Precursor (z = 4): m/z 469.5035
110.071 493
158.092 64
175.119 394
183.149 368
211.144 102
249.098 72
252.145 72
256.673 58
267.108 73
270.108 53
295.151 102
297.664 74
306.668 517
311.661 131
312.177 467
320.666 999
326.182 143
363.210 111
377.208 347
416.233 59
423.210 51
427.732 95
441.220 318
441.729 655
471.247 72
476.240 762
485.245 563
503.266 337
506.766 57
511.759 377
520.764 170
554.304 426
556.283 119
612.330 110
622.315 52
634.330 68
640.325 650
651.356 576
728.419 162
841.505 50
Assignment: [TMT6plex]-DASHIESAALPLEHR (prob. 99%)
Mods: a TMT 6/10/11-plex tag on the N-terminus
Formula: C78[13C]4H132N23[15N]O26
Calculated monoisotopic mass: 1873.9849 Da
Precursor mass error: -0.0 ppm
Explained intensity: 87%
Cleavages seen: 13 of 14
Source protein: Dusky-like, isoform A (dyl, Q9VZE0)
Location: 29-43
Protein's organism: Drosophila melanogaster
Termini: one end was not made by the enzyme
Order taken from the database: D1-A2
Marked peaks: immonium H at 110.07 | y1-NH3 at 158.09 | y1 at 175.12 | internal LP-CO at 183.15 | internal LP at 211.14 | internal EH-H2O at 249.10 | internal EH at 267.11 | y2-NH3 at 295.15 | b4-H2O++ at 311.66 | y2 at 312.18 | b4++ at 320.67 | y5++ at 326.18 | b5++ at 377.21 | b2 at 416.23 | y3-H2O at 423.21 | y3 at 441.22 | b6++ at 441.73 | b7-H2O++ at 476.24 | b7++ at 485.25 | b3 at 503.27 | b8-H2O++ at 511.76 | b8++ at 520.76 | y4 at 554.30 | b9++ at 556.28 | a4 at 612.33 | b4-H2O at 622.32 | y5-NH3 at 634.33 | b4 at 640.33 | y5 at 651.36

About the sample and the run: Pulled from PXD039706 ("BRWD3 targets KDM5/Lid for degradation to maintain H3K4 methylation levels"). The sample originates from Drosophila melanogaster. Proteolytic enzyme: trypsin. Spectra were recorded on Orbitrap Fusion using HCD fragmentation.